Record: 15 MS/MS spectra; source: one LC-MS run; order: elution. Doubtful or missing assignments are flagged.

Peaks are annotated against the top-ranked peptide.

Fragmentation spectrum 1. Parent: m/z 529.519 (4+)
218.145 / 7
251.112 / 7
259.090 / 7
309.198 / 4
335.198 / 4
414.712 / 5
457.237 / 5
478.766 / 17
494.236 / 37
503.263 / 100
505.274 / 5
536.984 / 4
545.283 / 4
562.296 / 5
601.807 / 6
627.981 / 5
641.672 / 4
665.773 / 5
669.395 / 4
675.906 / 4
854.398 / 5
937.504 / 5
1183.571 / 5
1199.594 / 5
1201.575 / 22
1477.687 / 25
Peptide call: no peptide assigned

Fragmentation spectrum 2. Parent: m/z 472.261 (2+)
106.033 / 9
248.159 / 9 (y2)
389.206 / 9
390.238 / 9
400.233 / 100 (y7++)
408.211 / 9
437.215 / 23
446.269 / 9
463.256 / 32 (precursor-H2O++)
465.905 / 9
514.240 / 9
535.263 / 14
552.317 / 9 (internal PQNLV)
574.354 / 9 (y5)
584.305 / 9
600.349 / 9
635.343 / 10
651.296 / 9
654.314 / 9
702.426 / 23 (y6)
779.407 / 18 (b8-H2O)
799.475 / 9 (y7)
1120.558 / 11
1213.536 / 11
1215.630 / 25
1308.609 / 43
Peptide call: GSPQNLVTK 55%; or something unlisted 45%

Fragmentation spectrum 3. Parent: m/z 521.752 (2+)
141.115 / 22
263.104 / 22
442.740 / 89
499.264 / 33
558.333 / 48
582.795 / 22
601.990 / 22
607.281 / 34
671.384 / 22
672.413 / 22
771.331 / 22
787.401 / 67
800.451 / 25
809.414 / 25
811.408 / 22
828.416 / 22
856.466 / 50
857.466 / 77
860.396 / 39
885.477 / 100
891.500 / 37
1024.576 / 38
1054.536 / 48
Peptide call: no reliable match

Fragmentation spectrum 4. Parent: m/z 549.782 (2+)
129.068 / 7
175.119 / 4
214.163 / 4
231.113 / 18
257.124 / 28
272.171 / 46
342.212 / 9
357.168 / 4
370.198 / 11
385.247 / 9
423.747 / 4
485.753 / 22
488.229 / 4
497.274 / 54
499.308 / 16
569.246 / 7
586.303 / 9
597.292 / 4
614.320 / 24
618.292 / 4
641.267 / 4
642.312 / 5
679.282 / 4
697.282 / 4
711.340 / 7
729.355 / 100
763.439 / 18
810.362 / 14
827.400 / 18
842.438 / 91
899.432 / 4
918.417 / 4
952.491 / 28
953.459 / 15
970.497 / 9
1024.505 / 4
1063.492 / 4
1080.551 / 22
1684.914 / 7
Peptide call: none found

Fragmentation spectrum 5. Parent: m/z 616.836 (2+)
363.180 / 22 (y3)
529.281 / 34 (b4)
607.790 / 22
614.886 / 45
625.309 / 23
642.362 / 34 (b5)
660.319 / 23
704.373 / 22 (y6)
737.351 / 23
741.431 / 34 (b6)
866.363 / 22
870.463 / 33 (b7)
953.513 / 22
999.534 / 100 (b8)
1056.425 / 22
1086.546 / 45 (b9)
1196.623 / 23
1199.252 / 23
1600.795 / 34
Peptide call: RMLQLVEESK 90%

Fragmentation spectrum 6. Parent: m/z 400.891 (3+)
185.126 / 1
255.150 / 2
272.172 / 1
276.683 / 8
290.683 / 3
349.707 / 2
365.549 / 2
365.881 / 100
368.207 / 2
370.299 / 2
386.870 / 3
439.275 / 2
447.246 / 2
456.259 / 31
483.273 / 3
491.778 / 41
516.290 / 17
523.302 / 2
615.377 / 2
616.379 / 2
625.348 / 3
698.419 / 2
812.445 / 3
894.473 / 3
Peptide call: no reliable match

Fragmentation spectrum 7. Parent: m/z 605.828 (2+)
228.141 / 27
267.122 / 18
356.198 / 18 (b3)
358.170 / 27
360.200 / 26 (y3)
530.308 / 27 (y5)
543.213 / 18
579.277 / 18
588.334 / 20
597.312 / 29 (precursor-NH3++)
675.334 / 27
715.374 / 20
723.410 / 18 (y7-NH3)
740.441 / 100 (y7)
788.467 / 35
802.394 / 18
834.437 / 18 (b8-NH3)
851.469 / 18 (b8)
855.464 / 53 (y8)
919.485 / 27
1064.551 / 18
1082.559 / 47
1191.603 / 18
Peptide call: INQDPLGIQGR 75%; or KYMLSVDNLK 10%; or something unlisted 15%
Different peptides fit this precursor.

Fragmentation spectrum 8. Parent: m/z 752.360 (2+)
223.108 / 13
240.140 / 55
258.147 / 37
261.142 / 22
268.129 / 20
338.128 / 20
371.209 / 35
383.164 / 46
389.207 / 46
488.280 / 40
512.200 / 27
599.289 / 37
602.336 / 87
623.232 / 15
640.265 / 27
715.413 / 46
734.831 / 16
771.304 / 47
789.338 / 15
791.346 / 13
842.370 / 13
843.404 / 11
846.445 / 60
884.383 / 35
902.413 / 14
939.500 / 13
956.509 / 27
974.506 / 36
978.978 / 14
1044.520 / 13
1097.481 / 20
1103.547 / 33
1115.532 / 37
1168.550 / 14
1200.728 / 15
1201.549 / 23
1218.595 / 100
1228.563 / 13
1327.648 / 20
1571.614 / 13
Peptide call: unknown

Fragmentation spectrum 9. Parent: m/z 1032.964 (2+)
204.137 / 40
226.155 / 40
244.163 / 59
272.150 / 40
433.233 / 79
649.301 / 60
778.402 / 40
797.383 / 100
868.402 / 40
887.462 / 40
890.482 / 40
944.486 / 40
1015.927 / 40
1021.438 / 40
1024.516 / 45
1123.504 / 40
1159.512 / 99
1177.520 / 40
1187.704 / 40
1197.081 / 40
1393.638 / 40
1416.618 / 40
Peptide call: unidentified

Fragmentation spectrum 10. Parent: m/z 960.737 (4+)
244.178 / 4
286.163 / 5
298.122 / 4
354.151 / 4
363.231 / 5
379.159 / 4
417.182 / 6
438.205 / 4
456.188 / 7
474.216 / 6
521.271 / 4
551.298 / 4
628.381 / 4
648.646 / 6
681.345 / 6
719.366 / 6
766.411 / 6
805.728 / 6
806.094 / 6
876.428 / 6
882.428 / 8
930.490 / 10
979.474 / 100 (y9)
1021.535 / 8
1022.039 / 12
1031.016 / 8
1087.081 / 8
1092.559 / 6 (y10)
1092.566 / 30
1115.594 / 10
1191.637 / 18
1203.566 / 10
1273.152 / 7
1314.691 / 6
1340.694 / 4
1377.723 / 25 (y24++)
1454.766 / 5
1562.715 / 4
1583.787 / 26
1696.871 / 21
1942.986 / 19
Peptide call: YKQEQLAQPSKLEILIHTSEHHHLTSSPSAHHR 60%; or something unlisted 40%

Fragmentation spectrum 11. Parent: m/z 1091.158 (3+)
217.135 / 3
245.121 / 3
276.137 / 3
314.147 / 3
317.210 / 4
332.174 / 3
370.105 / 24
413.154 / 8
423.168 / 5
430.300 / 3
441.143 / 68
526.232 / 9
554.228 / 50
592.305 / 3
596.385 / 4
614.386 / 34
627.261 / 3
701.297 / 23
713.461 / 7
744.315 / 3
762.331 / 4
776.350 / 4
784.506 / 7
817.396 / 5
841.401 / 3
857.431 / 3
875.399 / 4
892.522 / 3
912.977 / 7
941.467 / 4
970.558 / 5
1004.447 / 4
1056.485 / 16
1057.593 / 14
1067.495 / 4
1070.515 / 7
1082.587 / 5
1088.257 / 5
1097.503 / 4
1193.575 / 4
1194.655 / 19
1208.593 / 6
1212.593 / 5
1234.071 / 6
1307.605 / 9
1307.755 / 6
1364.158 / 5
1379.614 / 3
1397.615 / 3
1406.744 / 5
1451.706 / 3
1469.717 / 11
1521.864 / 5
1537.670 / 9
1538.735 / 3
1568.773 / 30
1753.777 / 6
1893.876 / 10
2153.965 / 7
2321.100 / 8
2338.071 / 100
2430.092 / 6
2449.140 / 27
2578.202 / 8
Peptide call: no peptide assigned

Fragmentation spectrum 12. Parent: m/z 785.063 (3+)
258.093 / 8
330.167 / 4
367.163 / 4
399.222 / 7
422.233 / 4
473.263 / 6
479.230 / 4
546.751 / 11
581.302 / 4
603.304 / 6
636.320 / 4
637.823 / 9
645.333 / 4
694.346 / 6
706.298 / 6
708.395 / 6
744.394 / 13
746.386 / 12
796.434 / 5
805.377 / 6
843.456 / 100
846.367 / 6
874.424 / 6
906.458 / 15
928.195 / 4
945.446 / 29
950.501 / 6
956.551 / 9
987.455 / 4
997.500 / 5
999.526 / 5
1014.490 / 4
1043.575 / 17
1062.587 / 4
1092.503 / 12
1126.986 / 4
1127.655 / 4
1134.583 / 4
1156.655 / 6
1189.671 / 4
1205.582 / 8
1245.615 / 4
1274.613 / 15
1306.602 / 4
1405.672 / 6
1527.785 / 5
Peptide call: unidentified

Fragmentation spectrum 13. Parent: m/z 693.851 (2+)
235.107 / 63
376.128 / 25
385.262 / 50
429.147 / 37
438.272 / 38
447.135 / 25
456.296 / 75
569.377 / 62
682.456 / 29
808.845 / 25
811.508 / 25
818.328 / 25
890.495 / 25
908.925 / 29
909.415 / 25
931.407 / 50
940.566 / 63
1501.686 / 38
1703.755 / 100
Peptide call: no peptide assigned

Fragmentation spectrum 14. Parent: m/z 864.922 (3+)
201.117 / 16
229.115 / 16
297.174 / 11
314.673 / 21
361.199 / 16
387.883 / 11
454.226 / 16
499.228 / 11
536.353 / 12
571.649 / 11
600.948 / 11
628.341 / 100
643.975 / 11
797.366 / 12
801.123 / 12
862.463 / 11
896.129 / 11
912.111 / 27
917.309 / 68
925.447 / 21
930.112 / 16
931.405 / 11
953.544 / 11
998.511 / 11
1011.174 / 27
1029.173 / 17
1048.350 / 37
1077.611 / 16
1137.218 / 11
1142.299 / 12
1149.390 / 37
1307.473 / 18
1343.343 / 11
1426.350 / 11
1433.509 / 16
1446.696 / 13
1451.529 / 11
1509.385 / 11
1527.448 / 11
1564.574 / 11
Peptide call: none found

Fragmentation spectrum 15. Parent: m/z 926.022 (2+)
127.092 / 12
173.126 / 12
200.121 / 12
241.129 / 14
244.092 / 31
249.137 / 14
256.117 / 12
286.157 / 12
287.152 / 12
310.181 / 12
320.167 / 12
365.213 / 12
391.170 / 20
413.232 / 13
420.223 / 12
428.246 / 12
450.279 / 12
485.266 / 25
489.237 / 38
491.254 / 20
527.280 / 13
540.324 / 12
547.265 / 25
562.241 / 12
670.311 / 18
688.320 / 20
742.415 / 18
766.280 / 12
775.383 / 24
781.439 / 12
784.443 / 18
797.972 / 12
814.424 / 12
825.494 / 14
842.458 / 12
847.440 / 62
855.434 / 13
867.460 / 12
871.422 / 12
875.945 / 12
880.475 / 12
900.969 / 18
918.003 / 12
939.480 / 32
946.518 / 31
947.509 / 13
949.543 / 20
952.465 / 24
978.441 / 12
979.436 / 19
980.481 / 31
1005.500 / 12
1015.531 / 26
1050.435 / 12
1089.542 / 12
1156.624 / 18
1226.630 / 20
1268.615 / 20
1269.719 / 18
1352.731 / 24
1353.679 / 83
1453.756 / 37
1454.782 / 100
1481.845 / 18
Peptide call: unassigned

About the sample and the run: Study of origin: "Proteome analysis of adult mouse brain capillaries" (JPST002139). Sample species: Mus musculus. The study sets up a method to isolate brain capillaries from a single mouse brain for proteomic analysis of the blood-brain barrier. This deposit holds the adult mouse data: brain capillary fractions and whole brain lysates, later compared with neonatal capillary fractions. Recorded for this sample: time: adult. Proteolysis was carried out with trypsin. Instrument = TripleTOF 5600.